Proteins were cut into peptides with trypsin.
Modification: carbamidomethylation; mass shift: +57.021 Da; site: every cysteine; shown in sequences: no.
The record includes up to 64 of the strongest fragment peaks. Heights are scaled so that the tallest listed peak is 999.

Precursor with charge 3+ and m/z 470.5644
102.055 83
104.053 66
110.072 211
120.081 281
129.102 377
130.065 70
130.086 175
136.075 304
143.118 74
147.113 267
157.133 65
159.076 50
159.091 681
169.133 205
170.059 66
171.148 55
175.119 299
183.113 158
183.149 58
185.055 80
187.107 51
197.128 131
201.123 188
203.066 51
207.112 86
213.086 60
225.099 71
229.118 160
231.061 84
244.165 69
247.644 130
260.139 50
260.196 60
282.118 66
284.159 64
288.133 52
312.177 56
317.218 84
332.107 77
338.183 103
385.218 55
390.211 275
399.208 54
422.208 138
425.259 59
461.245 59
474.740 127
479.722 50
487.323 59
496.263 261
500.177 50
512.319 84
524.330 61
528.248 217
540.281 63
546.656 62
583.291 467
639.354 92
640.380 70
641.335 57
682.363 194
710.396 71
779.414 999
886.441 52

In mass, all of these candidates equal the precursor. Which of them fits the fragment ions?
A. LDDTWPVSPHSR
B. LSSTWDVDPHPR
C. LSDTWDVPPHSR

A

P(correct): 0.99
Peak annotations: 110.072 imm H, 159.091 imm W, 169.133 int. PV-28, 175.119 y1, 187.107 int. VS, 197.128 int. PV, 201.123 a2, 203.066 int. DD-28, 225.099 int. HS, 229.118 b2, 231.061 int. DD, 260.139 int. TW-28, 284.159 int. PVS, 288.133 int. TW, 332.107 int. DDT, 390.211 y7^2, 399.208 y3, 474.740 y8-17^2, 496.263 y4, 583.291 y5, 682.363 y6, 779.414 y7
Likely co-fragmented peptide: RILEQMDVIHR (3+), giving 312.177 y2, 425.259 y3, 512.319 b4, 524.330 y4, 639.354 y5, 640.380 b5, 886.441 b7